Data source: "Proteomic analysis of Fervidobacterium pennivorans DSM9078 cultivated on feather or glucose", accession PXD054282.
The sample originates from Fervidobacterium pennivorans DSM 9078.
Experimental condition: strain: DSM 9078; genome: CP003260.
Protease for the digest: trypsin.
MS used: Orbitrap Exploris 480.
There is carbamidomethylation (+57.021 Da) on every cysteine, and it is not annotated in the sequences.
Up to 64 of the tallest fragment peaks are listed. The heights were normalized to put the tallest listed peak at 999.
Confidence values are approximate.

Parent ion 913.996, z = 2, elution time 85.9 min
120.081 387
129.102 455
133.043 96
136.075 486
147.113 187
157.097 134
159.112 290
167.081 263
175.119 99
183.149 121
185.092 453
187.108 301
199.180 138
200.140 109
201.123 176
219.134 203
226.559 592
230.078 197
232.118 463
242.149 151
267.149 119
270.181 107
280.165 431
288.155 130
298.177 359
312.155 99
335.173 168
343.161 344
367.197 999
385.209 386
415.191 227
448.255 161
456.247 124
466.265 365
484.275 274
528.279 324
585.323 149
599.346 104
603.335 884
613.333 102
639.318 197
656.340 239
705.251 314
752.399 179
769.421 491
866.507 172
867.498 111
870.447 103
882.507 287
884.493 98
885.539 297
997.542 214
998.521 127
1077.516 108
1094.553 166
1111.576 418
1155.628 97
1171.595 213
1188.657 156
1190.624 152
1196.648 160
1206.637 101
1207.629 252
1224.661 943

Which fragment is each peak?
219.13 y2 | 603.34 y6 | 415.19 b4 | 528.28 b5 | 656.34 b6 | 769.42 b7 | 882.51 b8 | 1111.58 b10 | 1224.66 b11 | 201.12 y2-H2O | 288.16 y3-H2O | 585.32 y6-H2O | 752.40 b7-NH3 | 1094.55 b10-NH3 | 1207.63 b11-NH3 | 280.17 IPS-H2O internal | 298.18 IPS internal | 343.16 IDN internal | 385.21 PSLS internal | 456.25 IIDN internal | 484.28 PSLSV internal

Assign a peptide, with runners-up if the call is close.
GNKDIQIIDNIPSLSVT 99%

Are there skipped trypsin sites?
Total missed: 1 (after K3).

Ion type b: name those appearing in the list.
b4, b5, b6, b7, b8, b10 and b11.